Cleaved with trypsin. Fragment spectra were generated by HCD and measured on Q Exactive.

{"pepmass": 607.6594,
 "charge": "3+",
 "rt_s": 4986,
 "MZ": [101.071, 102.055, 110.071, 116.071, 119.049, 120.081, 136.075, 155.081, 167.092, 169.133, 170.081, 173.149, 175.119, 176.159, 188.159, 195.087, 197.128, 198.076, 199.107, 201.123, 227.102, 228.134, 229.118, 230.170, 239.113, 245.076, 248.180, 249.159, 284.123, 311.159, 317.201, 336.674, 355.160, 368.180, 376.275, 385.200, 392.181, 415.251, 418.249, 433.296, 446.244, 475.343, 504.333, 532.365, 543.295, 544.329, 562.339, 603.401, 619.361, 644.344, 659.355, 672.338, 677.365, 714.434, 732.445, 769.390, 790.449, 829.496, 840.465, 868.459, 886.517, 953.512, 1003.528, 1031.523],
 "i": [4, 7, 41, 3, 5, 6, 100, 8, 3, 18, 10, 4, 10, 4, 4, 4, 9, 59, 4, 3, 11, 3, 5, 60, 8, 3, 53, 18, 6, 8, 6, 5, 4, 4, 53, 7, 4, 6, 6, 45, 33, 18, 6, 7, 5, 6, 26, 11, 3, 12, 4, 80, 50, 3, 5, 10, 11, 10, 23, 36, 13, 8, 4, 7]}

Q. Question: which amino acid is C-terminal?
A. Lysine (K).

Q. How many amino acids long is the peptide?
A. Peptide length = 12 residues.

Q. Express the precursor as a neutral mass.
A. In daltons, 1819.956, from (m/z − 1.00728) × 3.

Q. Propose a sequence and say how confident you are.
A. (+229.16)-SEPEPVYIDEGK(+229.16), very strong

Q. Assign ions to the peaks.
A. {"136.075": "immonium Y", "672.338": "b(4)+", "230.170": "whole tag", "376.275": "y(1)+", "677.365": "y(4)+", "433.296": "y(2)+", "868.459": "b(6)+", "446.244": "b(2)+", "562.339": "y(3)+", "840.465": "a(6)+", "169.133": "internal PV-CO", "644.344": "a(4)+", "790.449": "y(5)+", "227.102": "internal EP", "769.390": "b(5)+", "197.128": "internal PV", "953.512": "y(6)+", "1031.523": "b(7)+", "102.055": "immonium E", "544.329": "y(3)-H2O+", "418.249": "a(2)+", "317.201": "b(1)+", "543.295": "b(3)+", "229.118": "internal ID", "199.107": "internal EP-CO", "1003.528": "a(7)+", "392.181": "internal YID", "659.355": "y(4)-H2O+", "201.123": "internal ID-CO", "245.076": "internal DE"}

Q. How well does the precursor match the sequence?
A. Computed m/z 607.6609, giving -2.5 ppm error.

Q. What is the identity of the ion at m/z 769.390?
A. m/z 769.390 is due to b(5)+, that is, the first 5 residues (SEPEP), charge 1+.